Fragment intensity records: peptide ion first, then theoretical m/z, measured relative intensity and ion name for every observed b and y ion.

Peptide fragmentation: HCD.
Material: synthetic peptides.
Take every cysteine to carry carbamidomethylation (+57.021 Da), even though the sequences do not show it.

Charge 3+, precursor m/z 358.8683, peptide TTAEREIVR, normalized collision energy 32
175.119 42 y1
203.103 6 b2
274.187 13 y2
336.711 17 y5++
387.271 13 y3
401.233 19 y6++
436.751 100 y7++
487.275 63 y8++
516.314 21 y4
559.283 2 b5

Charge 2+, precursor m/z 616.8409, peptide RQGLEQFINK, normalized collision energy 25
147.113 30 y1
261.156 100 y2
285.167 3 b2
292.661 2 b5++
342.188 1 b3
356.690 9 b6++
374.240 20 y3
430.225 30 b7++
455.272 8 b4
486.767 10 b8++
521.308 10 y4
543.788 4 b9++
584.315 24 b5
649.367 11 y5
712.374 42 b6
778.409 3 y6
859.442 67 b7
948.515 2 y8
972.526 93 b8
1076.573 4 y9
1086.569 33 b9

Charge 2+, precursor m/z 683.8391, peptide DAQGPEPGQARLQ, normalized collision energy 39
147.076 9 y1
187.071 17 b2
260.160 3 y2
315.130 6 b3
372.151 6 b4
385.219 13 y7++
416.262 6 y3
469.204 1 b5
487.299 11 y4
526.778 1 y10++
615.357 4 y5
672.379 14 y6
769.432 100 y7
898.474 5 y8
995.527 21 y9
1052.548 28 y10
1107.518 1 b11
1180.607 1 y11

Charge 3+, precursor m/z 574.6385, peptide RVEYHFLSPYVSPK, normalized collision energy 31
147.113 7 y1
244.166 35 y2
256.177 1 b2
331.198 24 y3
343.174 100 b5++
345.695 10 y6++
385.219 12 b3
389.211 2 y7++
416.709 65 b6++
430.266 5 y4
473.251 18 b7++
516.767 26 b8++
519.287 1 y9++
548.283 35 b4
565.293 6 b9++
587.816 3 y10++
593.329 4 y5
646.825 14 b10++
669.348 3 y11++
685.342 46 b5
690.382 32 y6
696.359 5 b11++
739.875 4 b12++
777.414 37 y7
832.410 6 b6
890.498 22 y8
945.494 4 b7
1032.526 6 b8
1037.567 11 y9
1292.642 1 b10

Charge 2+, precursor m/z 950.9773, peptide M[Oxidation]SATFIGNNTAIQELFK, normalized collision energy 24
147.113 3 y1
235.075 16 b2
294.181 11 y2
306.112 13 b3
407.159 14 b4
407.265 6 y3
536.308 9 y4
554.228 11 b5
664.366 16 y5
667.312 17 b6
674.367 3 y12++
724.333 2 b7
747.901 3 y13++
777.451 8 y6
798.425 3 y14++
833.944 2 y15++
838.376 3 b8
848.488 8 y7
949.535 9 y8
952.419 2 b9
1053.467 3 b10
1063.578 11 y9
1124.504 1 b11
1177.621 13 y10
1234.643 100 y11
1237.588 5 b12
1347.727 45 y12
1365.647 1 b13
1494.795 22 y13
1595.843 21 y14
1607.773 2 b15
1666.880 2 y15

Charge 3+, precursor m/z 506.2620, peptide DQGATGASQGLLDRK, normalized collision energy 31
147.113 6 y1
152.111 1 y2++
244.093 27 b2
301.114 11 b3
303.214 10 y2
322.708 2 y5++
351.219 2 y6++
372.151 3 b4
418.241 4 y3
458.764 6 y8++
494.283 6 y9++
522.793 32 y10++
531.325 10 y4
573.317 42 y11++
608.836 12 y12++
637.347 100 y13++
644.409 3 y5
701.430 18 y6
829.489 5 y7
916.521 8 y8
987.558 2 y9
1044.580 3 y10
1145.627 1 y11

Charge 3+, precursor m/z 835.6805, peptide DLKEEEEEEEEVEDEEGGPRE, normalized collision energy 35
148.060 37 y1
229.118 20 b2
401.214 16 y3
458.236 39 y4
515.257 100 y5
615.298 30 b5
644.300 70 y6
744.341 19 b6
773.342 38 y7
873.384 14 b7
888.369 88 y8
1002.426 24 b8
1017.412 76 y9
1116.480 32 y10
1131.469 15 b9

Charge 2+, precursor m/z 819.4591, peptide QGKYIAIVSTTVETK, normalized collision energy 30
147.113 26 y1
248.160 48 y2
314.182 17 b3
377.203 21 y3
476.271 22 y4
477.246 29 b4
590.330 36 b5
661.367 22 b6
726.919 23 y13++
765.399 55 y7
864.467 75 y8
977.551 64 y9
1048.589 100 y10
1161.672 47 y11
1324.736 42 y12

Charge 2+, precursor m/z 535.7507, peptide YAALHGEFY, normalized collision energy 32
182.081 100 y1
235.108 49 b2
306.145 11 b3
329.150 25 y2
371.680 10 b7++
556.288 20 b5
613.309 12 b6
652.273 40 y5
742.352 67 b7
765.357 9 y6
836.394 53 y7
889.420 41 b8
907.431 54 y8

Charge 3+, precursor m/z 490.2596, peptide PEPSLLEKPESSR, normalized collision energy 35
175.119 44 y1
227.103 49 b2
288.143 15 y5++
349.183 15 y3
352.190 12 y6++
473.254 17 y8++
478.226 11 y4
524.271 9 b5
529.796 14 y9++
573.312 24 y10++
575.278 100 y5
621.838 81 y11++
703.373 32 y6
832.416 39 y7
945.500 12 y8
1058.584 11 y9

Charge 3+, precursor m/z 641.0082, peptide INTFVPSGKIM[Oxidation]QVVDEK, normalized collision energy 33
147.113 12 y1
228.134 33 b2
276.155 29 y2
329.182 18 b3
391.182 16 y3
476.250 3 b4
489.252 1 y8++
490.251 9 y4
553.300 2 y9++
575.319 1 b5
581.810 7 y10++
589.319 3 y5
625.326 10 y11++
673.853 100 y12++
717.378 3 y6
723.387 15 y13++
759.404 1 b7
796.921 3 y14++
847.445 4 y15++
864.413 6 y7
904.467 1 y16++
977.497 5 y8
1105.592 1 y9
1162.614 2 y10
1249.646 3 y11
1346.698 13 y12
1445.767 1 y13

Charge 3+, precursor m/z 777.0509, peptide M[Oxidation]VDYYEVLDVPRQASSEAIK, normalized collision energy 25
147.113 5 y1
247.111 29 b2
260.197 2 y2
331.234 2 y3
362.138 25 b3
460.277 1 y4
525.201 9 b4
543.799 8 y10++
547.309 1 y5
593.333 16 y11++
634.341 1 y6
650.846 8 y12++
688.265 3 b5
705.378 1 y7
707.388 20 y13++
756.923 19 y14++
817.307 3 b6
821.444 40 y15++
902.976 54 y16++
916.376 2 b7
984.507 35 y17++
1029.460 1 b8
1035.478 1 b18++
1042.021 100 y18++
1086.590 3 y10
1091.555 9 y19++
1144.487 1 b9
1185.659 3 y11
1243.555 1 b10
1300.686 1 y12
1413.770 1 y13
1512.838 1 y14

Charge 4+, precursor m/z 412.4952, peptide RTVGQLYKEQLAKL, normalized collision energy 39
132.102 19 y1
207.627 2 b4++
258.156 99 b2
260.197 60 y2
331.234 21 y3
357.224 63 b3
414.246 100 b4
444.318 9 y4
496.792 6 y8++
542.305 57 b5
572.377 4 y5
655.389 5 b6
701.419 14 y6
818.452 4 b7
829.514 11 y7
992.578 2 y8

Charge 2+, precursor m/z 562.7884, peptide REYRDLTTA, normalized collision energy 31
191.103 25 y2
286.151 11 b2
303.161 6 b4++
360.675 100 b5++
417.217 6 b6++
449.214 5 b3
467.741 10 b7++
518.265 14 b8++
839.426 18 y7
968.468 13 y8